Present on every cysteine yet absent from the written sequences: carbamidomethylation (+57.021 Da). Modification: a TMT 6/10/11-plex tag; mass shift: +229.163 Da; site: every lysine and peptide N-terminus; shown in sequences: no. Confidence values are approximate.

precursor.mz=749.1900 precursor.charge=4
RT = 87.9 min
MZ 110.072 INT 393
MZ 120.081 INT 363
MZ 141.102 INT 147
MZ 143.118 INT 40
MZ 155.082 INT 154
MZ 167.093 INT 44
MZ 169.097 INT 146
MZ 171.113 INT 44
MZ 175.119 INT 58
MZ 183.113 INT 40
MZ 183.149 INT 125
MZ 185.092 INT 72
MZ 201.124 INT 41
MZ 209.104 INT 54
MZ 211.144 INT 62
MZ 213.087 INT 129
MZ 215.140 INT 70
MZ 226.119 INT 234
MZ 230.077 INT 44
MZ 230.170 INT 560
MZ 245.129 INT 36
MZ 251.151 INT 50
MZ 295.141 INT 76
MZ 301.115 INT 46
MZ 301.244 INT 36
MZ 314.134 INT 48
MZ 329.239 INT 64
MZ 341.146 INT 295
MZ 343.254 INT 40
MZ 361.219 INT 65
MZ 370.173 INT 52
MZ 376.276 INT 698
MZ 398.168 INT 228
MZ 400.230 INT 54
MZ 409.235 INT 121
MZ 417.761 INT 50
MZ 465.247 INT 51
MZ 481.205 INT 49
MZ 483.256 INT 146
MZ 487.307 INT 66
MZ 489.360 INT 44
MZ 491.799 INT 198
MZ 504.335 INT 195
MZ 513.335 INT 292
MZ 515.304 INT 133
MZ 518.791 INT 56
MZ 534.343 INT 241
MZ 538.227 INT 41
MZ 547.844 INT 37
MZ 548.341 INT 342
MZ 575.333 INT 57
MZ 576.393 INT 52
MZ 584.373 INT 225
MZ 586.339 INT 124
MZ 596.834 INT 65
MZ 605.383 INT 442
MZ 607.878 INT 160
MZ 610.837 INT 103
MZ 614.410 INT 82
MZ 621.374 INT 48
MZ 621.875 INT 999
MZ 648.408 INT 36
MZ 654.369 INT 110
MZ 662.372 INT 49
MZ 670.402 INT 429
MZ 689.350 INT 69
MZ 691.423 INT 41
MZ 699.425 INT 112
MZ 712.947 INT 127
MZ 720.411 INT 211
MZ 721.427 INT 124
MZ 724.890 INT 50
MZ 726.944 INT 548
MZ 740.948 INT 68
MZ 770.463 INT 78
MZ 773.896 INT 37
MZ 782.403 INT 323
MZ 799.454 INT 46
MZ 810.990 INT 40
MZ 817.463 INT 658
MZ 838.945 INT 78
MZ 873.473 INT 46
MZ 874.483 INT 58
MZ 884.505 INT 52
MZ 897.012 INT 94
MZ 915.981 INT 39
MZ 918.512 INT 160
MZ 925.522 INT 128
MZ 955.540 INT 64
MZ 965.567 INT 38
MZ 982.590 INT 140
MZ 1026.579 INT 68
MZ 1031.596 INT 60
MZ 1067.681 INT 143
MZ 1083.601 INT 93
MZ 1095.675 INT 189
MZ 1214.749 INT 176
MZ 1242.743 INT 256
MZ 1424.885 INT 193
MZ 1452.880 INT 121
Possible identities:
  ERPISLGIFPLPAGDGLLTPDTQK, very likely, 90%
Mods: only the fixed ones; Formula: C131[13C]8H227N31[15N]2O39; Calculated monoisotopic mass: 2992.7003 Da; Error: +10.2 ppm; Explained intensity: 68%; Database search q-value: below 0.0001; Protein match: C-Jun-amino-terminal kinase-interacting protein 4 (Spag9, Q58A65); Protein positions: 199-222; Organism: Mus musculus; Neutral mass: 2992.731 Da; Stretches of unproven order: E1-G7, P12-A13, G14-D15
Ion assignments: 120.081 = imm(F) | 141.102 = internal PA-CO | 143.118 = internal LG-CO | 169.097 = internal PA | 171.113 = internal LG | 183.113 = internal IS-H2O | 183.149 = internal PI-CO | 185.092 = internal PD-CO | 201.124 = internal IS | 211.144 = internal PI | 213.087 = internal PD | 215.140 = internal LT | 226.119 = internal PAG | 230.077 = internal GDG | 230.170 = tag ion | 245.129 = internal FP | 301.115 = internal AGDG | 314.134 = internal TPD | 341.146 = internal PAGD | 376.276 = y1 | 398.168 = internal PAGDG | 400.230 = y5-H2O^2 | 409.235 = y5^2 | 487.307 = y2-NH3 | 491.799 = b7^2 | 504.335 = y2 | 548.341 = b8^2 | 584.373 = a3 | 605.383 = y3 | 621.875 = b9^2 | 670.402 = b10^2 | 720.411 = y4 | 726.944 = b11^2 | 799.454 = y5-H2O | 810.990 = b13^2 | 817.463 = y5 | 897.012 = b15^2 | 918.512 = y6 | 925.522 = b16^2 | 965.567 = b7-NH3 | 982.590 = b7 | 1031.596 = y7 | 1067.681 = a8 | 1095.675 = b8 | 1214.749 = a9 | 1242.743 = b9 | 1424.885 = a11 | 1452.880 = b11

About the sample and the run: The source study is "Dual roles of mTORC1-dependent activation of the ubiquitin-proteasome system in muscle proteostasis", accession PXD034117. Origin (species): Mus musculus. Recorded for this sample: material: skeletal muscle. Digested with trypsin. Tandem mass spectra were obtained on Q Exactive HF.